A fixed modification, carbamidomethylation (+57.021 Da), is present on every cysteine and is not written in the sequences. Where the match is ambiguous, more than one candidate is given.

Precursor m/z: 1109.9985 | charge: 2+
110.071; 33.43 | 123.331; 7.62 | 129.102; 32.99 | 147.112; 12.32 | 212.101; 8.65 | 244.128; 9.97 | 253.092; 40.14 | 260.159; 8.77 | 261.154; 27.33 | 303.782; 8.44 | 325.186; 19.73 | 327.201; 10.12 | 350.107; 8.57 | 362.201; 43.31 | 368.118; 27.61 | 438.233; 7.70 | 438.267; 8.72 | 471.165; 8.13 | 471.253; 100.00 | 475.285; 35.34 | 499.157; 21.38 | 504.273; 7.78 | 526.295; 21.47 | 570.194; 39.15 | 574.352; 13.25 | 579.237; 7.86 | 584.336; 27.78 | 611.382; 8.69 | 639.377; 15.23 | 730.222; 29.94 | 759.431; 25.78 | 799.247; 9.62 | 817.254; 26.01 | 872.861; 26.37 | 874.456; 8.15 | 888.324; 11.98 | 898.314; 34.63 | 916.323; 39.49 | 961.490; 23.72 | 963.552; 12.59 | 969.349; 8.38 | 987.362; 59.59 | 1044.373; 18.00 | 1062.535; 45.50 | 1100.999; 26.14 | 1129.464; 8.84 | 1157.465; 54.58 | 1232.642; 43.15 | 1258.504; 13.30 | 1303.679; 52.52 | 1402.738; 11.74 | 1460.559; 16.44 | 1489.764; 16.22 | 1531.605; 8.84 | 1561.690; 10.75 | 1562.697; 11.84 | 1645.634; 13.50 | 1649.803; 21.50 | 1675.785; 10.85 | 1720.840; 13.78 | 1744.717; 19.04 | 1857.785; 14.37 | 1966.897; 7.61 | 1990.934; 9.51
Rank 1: HDDMACSVAGITSDANVLTNK, high, 99%
Mods: only the fixed ones
Molecular formula: C89H147N27O35S2
Monoisotopic mass: 2217.9994 Da
Explained intensity: 78%
Bonds covered: 19 of 20
Protein match: Proteasome subunit alpha type (LOC116295882, A0A6P8HWG9)
Protein positions: 69-89
Neutral mass: 2217.982 Da
Order not fixed by the main ion series: H1-D2
Ions assigned: y1 +K (147.112) | y2 +N (261.154) | y3 +T (362.201) | y4 +L (475.285) | y5 +V (574.352) | y7 +AN (759.431) | y8 +D (874.456) | y9 +S (961.490) | y10 +T (1062.535) | y12 +GI (1232.642) | y13 +A (1303.679) | y14 +V (1402.738) | y15 +S (1489.764) | y16 +C (1649.803) | y17 +A (1720.840) | y19 +DM (1966.897) | b2 +HD (253.092) | b3 +D (368.118) | b4 +M (499.157) | b5 +A (570.194) | b6 +C (730.222) | b7 +S (817.254) | b8 +V (916.323) | b9 +A (987.362) | b10 +G (1044.373) | b11 +I (1157.465) | b11(2+) (579.237) | b12 +T (1258.504) | b14 +SD (1460.559) | b15 +A (1531.605) | b16 +N (1645.634) | b17 +V (1744.717) | b17(2+) (872.861) | b18 +L (1857.785) | y1-18 (129.102) | y2-17 (244.128) | b3-18 (350.107) | b7-18 (799.247) | b8-18 (898.314) | b9-18 (969.349) | a4 (471.165) | a8 (888.324) | a11 (1129.464) | precursor-18(2+) (1100.999) | int NVL (327.201) | Imm-H (110.071)

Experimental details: The biological material was derived from Actinia fragacea. SDT lysis with sonication (tissues homogenised), FASP with trypsin digestion, C18 desalting; nano-LC-MS/MS on PepMap C18 column, Q Exactive HF, positive mode, data-dependent top-15 acquisition. The sample: extract: SDT buffer protein extract, trypsin digest. The protease here was trypsin. The measurements used Q Exactive HF as the mass spectrometer and HCD for fragmentation.